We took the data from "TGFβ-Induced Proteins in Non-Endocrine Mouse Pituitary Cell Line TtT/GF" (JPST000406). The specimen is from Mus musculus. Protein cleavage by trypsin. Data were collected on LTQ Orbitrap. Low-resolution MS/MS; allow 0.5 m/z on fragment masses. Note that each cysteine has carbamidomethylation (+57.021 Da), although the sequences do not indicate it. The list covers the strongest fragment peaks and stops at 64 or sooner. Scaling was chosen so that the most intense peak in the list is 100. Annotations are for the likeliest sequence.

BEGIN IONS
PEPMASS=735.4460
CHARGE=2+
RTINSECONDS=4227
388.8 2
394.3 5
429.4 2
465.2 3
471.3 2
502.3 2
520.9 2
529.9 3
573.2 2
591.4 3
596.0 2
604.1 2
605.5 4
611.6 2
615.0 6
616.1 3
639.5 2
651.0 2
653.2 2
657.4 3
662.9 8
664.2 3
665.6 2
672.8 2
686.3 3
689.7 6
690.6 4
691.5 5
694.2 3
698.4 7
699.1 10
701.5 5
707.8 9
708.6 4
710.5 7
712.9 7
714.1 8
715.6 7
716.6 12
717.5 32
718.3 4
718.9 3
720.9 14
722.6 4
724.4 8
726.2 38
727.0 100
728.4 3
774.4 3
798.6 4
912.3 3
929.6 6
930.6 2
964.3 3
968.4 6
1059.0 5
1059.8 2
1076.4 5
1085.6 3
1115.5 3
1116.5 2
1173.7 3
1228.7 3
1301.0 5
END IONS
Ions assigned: none
Likeliest peptide: no peptide assigned
Observed mass: 1468.877 Da